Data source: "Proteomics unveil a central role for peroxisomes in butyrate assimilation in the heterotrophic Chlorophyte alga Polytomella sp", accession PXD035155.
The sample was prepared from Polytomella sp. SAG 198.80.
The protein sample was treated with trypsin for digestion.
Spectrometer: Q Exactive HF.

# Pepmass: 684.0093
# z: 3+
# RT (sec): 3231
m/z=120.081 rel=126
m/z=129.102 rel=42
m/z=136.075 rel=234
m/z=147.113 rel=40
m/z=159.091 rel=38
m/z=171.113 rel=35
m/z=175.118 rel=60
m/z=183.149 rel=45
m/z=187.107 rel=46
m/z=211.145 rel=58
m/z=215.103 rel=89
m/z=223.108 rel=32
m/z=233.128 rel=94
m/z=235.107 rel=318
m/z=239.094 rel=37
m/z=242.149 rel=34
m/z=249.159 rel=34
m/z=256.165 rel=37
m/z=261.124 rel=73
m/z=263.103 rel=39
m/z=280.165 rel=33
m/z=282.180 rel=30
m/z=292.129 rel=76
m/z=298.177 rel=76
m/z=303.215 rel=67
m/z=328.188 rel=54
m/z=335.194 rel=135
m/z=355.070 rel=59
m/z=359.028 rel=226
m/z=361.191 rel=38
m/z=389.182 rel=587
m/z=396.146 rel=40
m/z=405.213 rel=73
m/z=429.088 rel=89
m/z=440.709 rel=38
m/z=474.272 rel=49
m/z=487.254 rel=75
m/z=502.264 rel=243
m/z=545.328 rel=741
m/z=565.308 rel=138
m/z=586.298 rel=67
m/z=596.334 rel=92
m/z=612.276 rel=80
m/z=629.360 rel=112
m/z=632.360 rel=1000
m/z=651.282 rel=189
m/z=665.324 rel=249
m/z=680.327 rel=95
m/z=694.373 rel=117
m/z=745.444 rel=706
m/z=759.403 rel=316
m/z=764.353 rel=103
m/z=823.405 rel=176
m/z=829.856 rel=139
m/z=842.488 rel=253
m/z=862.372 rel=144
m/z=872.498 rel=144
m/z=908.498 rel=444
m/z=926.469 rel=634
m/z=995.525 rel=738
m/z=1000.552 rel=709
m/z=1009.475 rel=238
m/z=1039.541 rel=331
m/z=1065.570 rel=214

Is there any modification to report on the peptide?
Negative.

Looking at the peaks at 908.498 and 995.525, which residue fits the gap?
Taking the difference yields 87.027, in agreement with serine (S), residue mass 87.032.

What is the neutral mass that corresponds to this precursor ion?
In daltons, 2049.006, from (m/z − 1.00728) × 3.

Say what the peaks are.
* 632.360 = y_6
* 545.328 = y_5
* 995.525 = y_9
* 745.444 = y_7
* 389.182 = internal PYQ
* 908.498 = y_8
* 235.107 = a_2
* 665.324 = internal PYQIY
* 502.264 = internal PYQI
* 136.075 = immonium Y
* 651.282 = b_5
* 335.194 = y_3
* 120.081 = immonium F
* 764.353 = b_6
* 233.128 = internal PY-CO
* 298.177 = internal ISP
* 292.129 = internal YQ
* 261.124 = internal PY
* 405.213 = internal YQI
* 211.145 = internal PL
* 183.149 = internal PL-CO
* 129.102 = y_1-H2O
* 147.113 = y_1
* 263.103 = b_2
* 242.149 = internal QI
* 280.165 = internal ISP-H2O

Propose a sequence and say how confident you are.
1. DFPYQIYQSYISPLSTK, 99%